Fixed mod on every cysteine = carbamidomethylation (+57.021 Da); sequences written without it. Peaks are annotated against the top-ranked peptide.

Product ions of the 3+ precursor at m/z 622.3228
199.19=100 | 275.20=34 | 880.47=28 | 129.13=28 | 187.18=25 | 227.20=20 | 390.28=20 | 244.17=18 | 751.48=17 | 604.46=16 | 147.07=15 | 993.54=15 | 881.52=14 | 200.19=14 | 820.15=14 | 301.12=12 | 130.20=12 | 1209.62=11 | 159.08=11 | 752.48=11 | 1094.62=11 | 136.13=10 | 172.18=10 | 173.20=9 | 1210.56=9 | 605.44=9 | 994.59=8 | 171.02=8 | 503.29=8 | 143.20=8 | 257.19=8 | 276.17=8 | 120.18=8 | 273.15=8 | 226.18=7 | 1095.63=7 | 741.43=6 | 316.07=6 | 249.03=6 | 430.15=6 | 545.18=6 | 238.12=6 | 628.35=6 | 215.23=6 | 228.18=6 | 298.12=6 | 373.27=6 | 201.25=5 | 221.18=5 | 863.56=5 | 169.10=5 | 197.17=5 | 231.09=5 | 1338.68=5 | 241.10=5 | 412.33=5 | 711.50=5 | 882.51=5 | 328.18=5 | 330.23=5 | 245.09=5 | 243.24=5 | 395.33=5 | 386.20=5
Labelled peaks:
147.07,y1
275.20,y2
390.28,y3
503.29,y4
604.46,y5
751.48,y6
880.47,y7
993.54,y8
1094.62,y9
1209.62,y10
1338.68,y11
820.15,y15++
227.20,b2
386.20,b8++
129.13,y1-H2O
257.19,y2-H2O
373.27,y3-NH3
199.19,a2
628.35,a7
120.18,imm F
752.48,y6 M+1
881.52,y7 M+1
994.59,y8 M+1
1095.63,y9 M+1
1210.56,y10 M+1
Candidate sequences:
#1 LIGGGEEDTIEFTIDKK: almost certain, 99%
Modifications: none; Formula: C82H133N19O30; Calculated mass: 1863.9466 Da; Precursor error: -0.0 ppm; Intensity explained: 59%; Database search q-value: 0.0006; Observed mass: 1863.947 Da

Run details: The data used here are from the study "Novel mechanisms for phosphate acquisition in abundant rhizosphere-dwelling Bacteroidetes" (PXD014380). The analysed material came from Flavobacterium sp. 316. The protease here was trypsin. Measurements were performed with Orbitrap Fusion ETD as the instrument. Expect fragment mass errors of up to 0.5 m/z.